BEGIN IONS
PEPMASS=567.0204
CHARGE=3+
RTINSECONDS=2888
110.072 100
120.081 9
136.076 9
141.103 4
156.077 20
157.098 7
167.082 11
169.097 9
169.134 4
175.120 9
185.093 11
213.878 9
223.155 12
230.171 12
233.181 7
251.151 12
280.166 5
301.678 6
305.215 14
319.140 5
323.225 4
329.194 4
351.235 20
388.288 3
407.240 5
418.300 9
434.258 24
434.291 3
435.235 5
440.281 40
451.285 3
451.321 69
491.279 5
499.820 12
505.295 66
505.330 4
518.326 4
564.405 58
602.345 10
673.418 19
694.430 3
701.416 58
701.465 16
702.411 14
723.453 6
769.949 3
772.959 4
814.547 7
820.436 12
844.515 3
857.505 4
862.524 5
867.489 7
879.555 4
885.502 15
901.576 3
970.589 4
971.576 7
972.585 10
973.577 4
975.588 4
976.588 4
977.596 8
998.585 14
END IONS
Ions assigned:
m/z 451.321: y1
m/z 564.405: y2
m/z 701.465: y3
m/z 351.235: y3^2
m/z 814.547: y4
m/z 901.576: y5
m/z 499.820: y6^2
m/z 434.258: b1
m/z 505.295: b2
m/z 602.345: b3
m/z 701.416: b4
m/z 885.502: b6
m/z 998.585: b7
m/z 434.291: y1-NH3
m/z 867.489: b6-H2O
m/z 673.418: a4
m/z 857.505: a6
m/z 970.589: a7
m/z 141.103: AP-CO internal
m/z 157.098: PS-CO internal
m/z 167.082: PS-H2O internal
m/z 169.097: AP internal
m/z 185.093: PS internal
m/z 223.155: LH-CO internal
m/z 251.151: LH internal
m/z 435.235: PSLH internal
m/z 110.072: H immonium
m/z 305.215: cleaved tag
Top candidate: [TMTpro]-EAPVPSLHLK[TMTpro]
Estimated confidence: 0.99
Mods: a TMTpro tag on the N-terminus and a TMTpro tag on K10 | Molecular formula: C66[13C]14H133N15[15N]4O20 | Precursor mass error: +4.0 ppm | Share of listed intensity explained: 69% | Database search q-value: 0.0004 | Protein match: Adipose-secreted signaling protein (ADISSP, Q9GZN8) | Protein positions: 82-91 | Stretches of unproven order: none

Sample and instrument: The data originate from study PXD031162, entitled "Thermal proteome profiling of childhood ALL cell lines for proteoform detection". The specimen is from Homo sapiens. Conditions of this sample: material: cells; health: childhood B cell precursor acute lymphoblastic leukemia; extract: soluble protein after heat treatment; fraction: 55. Proteins were proteolysed with trypsin. MS/MS on Q Exactive HF, fragmentation by HCD.